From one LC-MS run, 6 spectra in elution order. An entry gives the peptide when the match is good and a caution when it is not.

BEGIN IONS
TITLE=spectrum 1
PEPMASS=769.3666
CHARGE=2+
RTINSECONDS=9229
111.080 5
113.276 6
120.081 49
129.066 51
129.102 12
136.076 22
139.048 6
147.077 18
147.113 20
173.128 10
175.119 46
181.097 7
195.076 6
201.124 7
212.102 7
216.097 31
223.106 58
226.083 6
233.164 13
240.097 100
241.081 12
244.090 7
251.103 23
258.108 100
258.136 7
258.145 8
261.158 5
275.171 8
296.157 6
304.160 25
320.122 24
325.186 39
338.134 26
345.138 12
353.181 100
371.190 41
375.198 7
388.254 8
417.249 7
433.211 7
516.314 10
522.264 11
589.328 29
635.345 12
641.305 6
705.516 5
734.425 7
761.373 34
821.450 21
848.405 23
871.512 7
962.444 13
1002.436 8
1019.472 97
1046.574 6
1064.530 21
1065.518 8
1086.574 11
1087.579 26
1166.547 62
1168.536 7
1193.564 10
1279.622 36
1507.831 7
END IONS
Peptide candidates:
  EQLFGNSGDTAIER isolated at M+1, probability 99%
PTMs: none; Molecular formula: C64H101N19O25
Annotated peaks: 175.119 -> y1, 304.160 -> y2, 417.249 -> y3, 589.328 -> y5, 761.373 -> y7, 848.405 -> y8, 962.444 -> y9, 1019.472 -> y10, 1166.547 -> y11, 1279.622 -> y12, 258.108 -> b2, 371.190 -> b3, 1002.436 -> y10-17, 240.097 -> b2-18, 241.081 -> b2-17, 353.181 -> b3-18, 233.164 -> internal LF-28, 261.158 -> internal LF, 345.138 -> internal GDTA, 120.081 -> imm. F

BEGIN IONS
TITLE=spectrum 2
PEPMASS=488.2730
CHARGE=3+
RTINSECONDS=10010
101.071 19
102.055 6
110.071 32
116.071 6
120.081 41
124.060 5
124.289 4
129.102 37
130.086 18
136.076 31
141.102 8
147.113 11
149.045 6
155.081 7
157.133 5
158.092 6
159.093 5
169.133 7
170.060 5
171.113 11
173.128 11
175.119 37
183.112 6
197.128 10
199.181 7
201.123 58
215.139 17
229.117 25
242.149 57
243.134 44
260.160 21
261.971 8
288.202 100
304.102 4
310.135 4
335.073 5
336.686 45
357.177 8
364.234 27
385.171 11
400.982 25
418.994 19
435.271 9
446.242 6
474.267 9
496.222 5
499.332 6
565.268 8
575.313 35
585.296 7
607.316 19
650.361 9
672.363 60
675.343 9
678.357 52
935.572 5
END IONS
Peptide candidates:
  LLHAN[Deamidated]GAIPTADLR, probability 90%
PTMs: deamidation on N5; Molecular formula: C64H107N19O20; Mass error: +2.2 ppm
Annotated peaks: 175.119 -> y1, 288.202 -> y2, 474.267 -> y4, 575.313 -> y5, 672.363 -> y6, 336.686 -> y6^2+, 364.234 -> b3, 435.271 -> b4, 607.316 -> b6, 678.357 -> b7, 158.092 -> y1-17, 199.181 -> a2, 650.361 -> a7, 201.123 -> internal DL-28, 229.117 -> internal DL, 242.149 -> internal GAI, 357.177 -> internal N[Deamidated]GAI, 385.171 -> internal PTAD, 110.071 -> imm. H

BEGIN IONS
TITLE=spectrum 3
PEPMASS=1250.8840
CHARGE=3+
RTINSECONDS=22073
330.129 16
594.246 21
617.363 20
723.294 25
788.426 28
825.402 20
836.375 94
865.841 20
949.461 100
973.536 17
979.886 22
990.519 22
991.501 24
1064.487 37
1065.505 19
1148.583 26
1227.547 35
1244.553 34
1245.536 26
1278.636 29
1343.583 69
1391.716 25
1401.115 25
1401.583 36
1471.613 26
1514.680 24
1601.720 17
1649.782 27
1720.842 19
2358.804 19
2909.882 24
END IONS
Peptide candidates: unassigned

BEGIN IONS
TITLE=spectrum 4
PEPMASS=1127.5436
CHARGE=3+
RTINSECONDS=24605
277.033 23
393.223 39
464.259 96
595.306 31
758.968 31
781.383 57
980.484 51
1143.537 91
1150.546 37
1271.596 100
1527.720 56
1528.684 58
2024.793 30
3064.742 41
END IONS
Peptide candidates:
  LVLPSDDDSGHLLLC[Carbamidomethyl]ETELQYAQWMAAFR isolated at M+2, probability 90%
PTMs: carbamidomethylation on C15; Molecular formula: C150H228N38O47S2
Annotated peaks: 393.223 -> y3, 464.259 -> y4, 595.306 -> y5, 781.383 -> y6, 980.484 -> y8, 1143.537 -> y9, 1271.596 -> y10

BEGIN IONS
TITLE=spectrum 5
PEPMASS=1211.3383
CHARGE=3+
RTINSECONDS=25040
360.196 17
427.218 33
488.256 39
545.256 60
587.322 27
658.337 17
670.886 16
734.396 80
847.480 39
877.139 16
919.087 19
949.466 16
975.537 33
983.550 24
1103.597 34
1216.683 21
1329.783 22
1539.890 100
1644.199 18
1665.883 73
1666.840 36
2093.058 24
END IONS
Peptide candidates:
  IGKPVLLEEVEETLDPSLEPILLQQIFVQQGR isolated at M+1, probability 90%
PTMs: none; Molecular formula: C165H272N40O51
Annotated peaks: 360.196 -> y3, 488.256 -> y4, 587.322 -> y5, 734.396 -> y6, 847.480 -> y7, 975.537 -> y8, 1103.597 -> y9, 1216.683 -> y10, 1329.783 -> y11, 1539.890 -> y13, 983.550 -> y17^2+, 1665.883 -> b15, 427.218 -> internal TLDP

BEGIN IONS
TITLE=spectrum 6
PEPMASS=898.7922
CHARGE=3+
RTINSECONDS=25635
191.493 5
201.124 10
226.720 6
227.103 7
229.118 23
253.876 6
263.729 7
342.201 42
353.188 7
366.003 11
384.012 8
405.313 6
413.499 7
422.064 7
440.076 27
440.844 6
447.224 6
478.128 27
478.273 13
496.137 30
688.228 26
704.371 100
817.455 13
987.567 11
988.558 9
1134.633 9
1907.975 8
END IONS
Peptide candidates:
  DLLLSDVEAQDMIDFGLIPEFVGR isolated at M+2, probability 90%
PTMs: none; Molecular formula: C121H190N28O39S
Annotated peaks: 478.273 -> y4, 704.371 -> y6, 817.455 -> y7, 987.567 -> y9, 1134.633 -> y10, 229.118 -> b2, 342.201 -> b3, 201.124 -> a2, 227.103 -> internal PE

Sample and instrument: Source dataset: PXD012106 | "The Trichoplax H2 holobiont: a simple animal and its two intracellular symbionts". The sample was obtained from Trichoplax sp. H2. Recorded for this sample: material: whole animals. Proteolysis: trypsin. Fragmentation: HCD; instrument: Q Exactive.